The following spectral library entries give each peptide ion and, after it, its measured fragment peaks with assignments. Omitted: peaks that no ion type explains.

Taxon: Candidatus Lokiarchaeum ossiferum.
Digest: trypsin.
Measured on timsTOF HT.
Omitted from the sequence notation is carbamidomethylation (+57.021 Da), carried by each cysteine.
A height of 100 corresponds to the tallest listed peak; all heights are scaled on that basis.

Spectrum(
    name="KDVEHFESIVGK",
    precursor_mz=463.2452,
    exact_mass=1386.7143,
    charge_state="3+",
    masses=[296.635,303.203,344.142,366.176,454.232,457.570,458.741,472.237,486.726,514.260,523.269,534.261,572.802,581.304,592.271,609.300,614.350,621.806,630.320,632.363,756.365,779.425,916.495,944.443,972.436,1085.536],
    heights=[9,39,8,15,9,41,12,33,23,22,12,9,17,9,37,100,18,8,89,44,13,56,12,8,34,12],
    ann=["b5-NH3 2+","y3","DVE internal","VEH internal","b4-H2O","prec-NH3 3+","y8 2+","b4","b8 2+","y9-H2O 2+","y9 2+","b9-H2O 2+","y10 2+","a5","b5-NH3","b5","y6-H2O","y11-NH3 2+","y11 2+","y6","b6","y7","y8","a8","b8","b9"]
)
Assignment confidence: secure, 99%